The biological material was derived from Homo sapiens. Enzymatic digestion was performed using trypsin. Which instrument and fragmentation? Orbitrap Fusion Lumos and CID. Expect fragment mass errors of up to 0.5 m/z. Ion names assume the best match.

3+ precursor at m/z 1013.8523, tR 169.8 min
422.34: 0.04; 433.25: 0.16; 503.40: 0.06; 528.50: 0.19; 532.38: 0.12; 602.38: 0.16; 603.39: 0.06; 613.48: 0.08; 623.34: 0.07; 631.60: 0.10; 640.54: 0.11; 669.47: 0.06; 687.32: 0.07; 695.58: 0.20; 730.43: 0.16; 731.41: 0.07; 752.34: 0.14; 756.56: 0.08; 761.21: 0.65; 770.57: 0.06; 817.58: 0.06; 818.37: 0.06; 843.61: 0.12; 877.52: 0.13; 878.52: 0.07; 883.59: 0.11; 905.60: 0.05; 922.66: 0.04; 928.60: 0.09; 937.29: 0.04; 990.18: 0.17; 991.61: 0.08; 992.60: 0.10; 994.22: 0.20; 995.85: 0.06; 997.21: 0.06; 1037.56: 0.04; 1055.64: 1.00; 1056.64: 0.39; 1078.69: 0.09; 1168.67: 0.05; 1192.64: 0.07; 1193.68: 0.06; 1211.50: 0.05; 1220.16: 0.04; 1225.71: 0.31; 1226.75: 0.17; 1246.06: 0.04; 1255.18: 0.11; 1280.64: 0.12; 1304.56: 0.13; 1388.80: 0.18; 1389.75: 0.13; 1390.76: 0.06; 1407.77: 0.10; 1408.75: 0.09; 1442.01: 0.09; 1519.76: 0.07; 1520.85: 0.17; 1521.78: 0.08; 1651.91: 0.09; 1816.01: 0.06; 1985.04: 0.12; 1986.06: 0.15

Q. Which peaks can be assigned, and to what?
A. y2 +GK(tmt) at 433.25, y3 +V at 532.38, y4 +H at 669.47, y5 +S at 756.56, y6 +S at 843.61, y6 2+ at 422.34, y8 +PD at 1055.64, y8 2+ at 528.50, y9 +L at 1168.67, y10 +G at 1225.71, y10 2+ at 613.48, y11 +Y at 1388.80, y12 +M at 1519.76, b2 +(tmt)-SW at 503.40, b3 +V at 602.38, b4 +Q at 730.43, b5 +F at 877.52, b6 +N at 991.61, b7 +S at 1078.69, b8 +N at 1192.64, b9 2+ +S at 640.54, b10 +Q at 1407.77, b11 +L at 1520.85, b11 2+ at 761.21, b12 +M at 1651.91, b15 +YGL at 1985.04, b21 2+ at 1304.56, y8-H2O at 1037.56, b3 13C at 603.39, b4 13C at 731.41, b5 13C at 878.52, y8 13C at 1056.64, b8 13C at 1193.68, y10 13C at 1226.75, b10 13C at 1408.75, b11 13C at 1521.78, b15 13C at 1986.06

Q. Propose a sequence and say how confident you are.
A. (tmt)-SWVQFNSNSQLMYGLPDSSHVGK(tmt) 0.99